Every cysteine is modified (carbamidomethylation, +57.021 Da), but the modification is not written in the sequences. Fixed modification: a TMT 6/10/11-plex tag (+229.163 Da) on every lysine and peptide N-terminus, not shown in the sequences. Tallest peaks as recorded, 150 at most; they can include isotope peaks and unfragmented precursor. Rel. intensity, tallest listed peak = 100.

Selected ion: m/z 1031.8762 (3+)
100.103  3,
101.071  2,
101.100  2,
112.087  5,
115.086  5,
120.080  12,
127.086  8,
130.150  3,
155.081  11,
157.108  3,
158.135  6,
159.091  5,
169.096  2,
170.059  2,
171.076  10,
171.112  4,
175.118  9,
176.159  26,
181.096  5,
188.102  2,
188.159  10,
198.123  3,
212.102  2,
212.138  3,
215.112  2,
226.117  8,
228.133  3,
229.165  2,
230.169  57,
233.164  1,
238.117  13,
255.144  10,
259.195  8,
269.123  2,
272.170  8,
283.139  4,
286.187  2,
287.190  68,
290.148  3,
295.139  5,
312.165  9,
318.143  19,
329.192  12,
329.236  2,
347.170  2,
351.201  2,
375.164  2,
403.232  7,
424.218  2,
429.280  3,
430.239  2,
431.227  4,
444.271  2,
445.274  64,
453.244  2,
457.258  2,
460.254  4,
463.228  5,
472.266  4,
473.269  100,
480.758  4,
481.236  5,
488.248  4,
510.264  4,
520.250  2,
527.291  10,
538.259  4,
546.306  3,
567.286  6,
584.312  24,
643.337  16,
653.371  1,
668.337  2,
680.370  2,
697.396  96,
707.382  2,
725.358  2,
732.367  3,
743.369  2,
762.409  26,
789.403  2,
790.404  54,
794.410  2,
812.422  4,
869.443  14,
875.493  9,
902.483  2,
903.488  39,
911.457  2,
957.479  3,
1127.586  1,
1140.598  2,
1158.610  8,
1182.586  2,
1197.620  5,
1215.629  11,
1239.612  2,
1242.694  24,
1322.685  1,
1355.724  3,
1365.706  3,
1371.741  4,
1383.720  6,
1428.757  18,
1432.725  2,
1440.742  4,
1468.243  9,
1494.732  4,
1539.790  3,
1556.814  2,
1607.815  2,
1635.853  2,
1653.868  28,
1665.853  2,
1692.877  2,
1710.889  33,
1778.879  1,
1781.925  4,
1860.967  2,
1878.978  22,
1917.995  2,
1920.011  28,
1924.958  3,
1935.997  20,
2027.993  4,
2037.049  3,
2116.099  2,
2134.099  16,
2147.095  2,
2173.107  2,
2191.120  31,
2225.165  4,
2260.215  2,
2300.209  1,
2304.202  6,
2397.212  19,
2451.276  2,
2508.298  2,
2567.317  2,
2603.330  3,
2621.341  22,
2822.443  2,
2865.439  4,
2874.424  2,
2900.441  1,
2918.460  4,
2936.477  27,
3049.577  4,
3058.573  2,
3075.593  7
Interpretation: no reliable match

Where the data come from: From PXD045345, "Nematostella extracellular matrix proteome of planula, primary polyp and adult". The sample material stems from Nematostella vectensis. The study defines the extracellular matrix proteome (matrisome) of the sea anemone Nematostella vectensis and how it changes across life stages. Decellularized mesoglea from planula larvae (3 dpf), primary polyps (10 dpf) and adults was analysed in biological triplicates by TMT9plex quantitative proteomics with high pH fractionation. Recorded for this sample: material: decellularized mesoglea (extracellular matrix). Digest: trypsin. For these measurements the instrument was Q Exactive.